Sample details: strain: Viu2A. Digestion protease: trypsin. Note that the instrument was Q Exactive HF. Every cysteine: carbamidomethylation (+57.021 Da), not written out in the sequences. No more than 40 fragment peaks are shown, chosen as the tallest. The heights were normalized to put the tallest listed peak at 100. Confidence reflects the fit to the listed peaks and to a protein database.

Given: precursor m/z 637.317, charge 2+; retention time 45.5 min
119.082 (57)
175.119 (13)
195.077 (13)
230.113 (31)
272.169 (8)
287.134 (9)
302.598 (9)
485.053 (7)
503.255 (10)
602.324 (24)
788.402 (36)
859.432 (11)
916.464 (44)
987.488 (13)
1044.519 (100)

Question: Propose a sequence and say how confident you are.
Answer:
1) TQGAGAWVEQAR	0.99

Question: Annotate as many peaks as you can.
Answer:
* 175.119 = y1
* 230.113 = b2
* 287.134 = b3
* 503.255 = y4
* 602.324 = y5
* 788.402 = y6
* 859.432 = y7
* 916.464 = y8
* 987.488 = y9
* 1044.519 = y10